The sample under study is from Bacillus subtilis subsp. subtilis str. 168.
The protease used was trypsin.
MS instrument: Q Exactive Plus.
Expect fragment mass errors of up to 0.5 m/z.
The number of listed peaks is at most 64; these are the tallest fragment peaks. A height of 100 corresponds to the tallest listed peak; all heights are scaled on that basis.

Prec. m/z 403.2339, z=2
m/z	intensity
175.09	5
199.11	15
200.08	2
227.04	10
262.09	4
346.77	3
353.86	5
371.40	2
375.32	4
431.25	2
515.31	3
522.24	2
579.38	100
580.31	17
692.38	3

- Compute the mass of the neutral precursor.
  Multiplying (m/z − 1.00728) by 2 gives a neutral mass of 804.453 Da.

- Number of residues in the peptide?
  The peptide is 7 residues long.

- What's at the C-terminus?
  Arginine (R).

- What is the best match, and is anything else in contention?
  LIGM(+15.99)ISR
Confidence: firm, 99%

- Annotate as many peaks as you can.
  175.09 y1; 199.11 a2; 227.04 b2; 262.09 y2; 346.77 y6^2; 375.32 y3; 431.25 b4; 522.24 y4; 579.38 y5; 580.31 y5+i; 692.38 y6

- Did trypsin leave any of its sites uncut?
  None present.

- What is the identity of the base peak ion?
  Ion y5 is the peak at m/z 579.38: the last 5 residues (GMISR), charge 1+.

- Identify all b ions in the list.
  b2 and b4.

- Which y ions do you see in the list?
  y1, y2, y3, y4, y5 and y6.